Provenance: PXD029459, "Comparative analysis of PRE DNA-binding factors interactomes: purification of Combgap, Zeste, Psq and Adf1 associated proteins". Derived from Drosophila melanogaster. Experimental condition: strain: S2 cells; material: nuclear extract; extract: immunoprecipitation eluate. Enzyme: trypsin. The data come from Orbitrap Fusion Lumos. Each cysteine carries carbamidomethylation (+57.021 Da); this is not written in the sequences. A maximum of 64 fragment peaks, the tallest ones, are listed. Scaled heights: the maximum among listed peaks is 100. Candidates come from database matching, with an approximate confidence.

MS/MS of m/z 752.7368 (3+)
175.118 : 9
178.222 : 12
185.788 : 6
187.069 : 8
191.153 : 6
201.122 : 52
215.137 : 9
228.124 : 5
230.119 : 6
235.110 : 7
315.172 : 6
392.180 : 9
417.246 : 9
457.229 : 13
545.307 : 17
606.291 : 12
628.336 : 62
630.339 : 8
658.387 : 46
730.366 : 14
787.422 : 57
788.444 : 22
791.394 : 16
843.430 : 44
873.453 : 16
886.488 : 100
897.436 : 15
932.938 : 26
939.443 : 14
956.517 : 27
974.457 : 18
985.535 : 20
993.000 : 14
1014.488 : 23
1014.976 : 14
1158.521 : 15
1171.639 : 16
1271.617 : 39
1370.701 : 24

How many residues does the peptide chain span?
Its length is 19 residues.

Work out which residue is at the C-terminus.
Arginine, symbol R.

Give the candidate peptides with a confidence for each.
{"IKEETEIIEGEVVEIQIER": "99%"}

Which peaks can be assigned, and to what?
y1 = 175.118 | EG internal = 187.069 | y3 = 417.246 | EVVE internal = 457.229 | y4 = 545.307 | y5 = 658.387 | b6 = 730.366 | y6 = 787.422 | b14-17^2 = 791.394 | b7 = 843.430 | y7 = 886.488 | b8 = 956.517 | y10 = 1171.639 | b11 = 1271.617 | b12 = 1370.701

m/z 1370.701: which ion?
What appears at m/z 1370.701 is b12, namely the first 12 residues (IKEETEIIEGEV), charge 1+.

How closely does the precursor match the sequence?
The calculated m/z is 752.7372, so the error is -0.5 ppm.

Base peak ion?
m/z 886.488 is y7: the last 7 residues (VEIQIER), charge 1+.

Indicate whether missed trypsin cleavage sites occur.
1, C-terminal to K2.